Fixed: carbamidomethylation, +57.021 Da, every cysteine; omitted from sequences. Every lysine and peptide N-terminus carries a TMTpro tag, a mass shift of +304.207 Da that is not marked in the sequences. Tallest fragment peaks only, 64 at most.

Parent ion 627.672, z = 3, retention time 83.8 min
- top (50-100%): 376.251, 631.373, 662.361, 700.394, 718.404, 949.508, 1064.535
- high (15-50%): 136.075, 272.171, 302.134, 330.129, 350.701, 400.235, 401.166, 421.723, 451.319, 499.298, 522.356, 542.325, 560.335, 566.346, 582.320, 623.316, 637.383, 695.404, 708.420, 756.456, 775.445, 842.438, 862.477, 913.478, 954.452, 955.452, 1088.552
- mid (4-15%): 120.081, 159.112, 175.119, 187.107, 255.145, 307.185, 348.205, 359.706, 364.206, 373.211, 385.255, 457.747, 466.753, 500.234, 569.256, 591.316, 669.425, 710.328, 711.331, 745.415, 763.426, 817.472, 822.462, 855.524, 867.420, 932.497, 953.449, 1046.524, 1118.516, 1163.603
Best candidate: APSASVDSSLYNLPR
Reliability: confident, 99%
Could also be: nothing close
Mods: only the fixed ones
Labelled peaks:
136.075,imm(Y)
159.112,int SV-CO
175.119,y1
187.107,int SV
255.145,y2-NH3
272.171,y2
302.134,int SVD
376.251,b1
385.255,y3
499.298,y4
542.325,b3-H2O
560.335,b3
631.373,b4
662.361,y5
700.394,b5-H2O
718.404,b5
775.445,y6
817.472,b6
862.477,y7
932.497,b7
949.508,y8
1046.524,y9-H2O
1064.535,y9
1088.552,b9-H2O
1163.603,y10

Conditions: The biological material was derived from Homo sapiens. The digest was prepared with trypsin. Fragmentation by HCD; spectra measured on Orbitrap Fusion Lumos.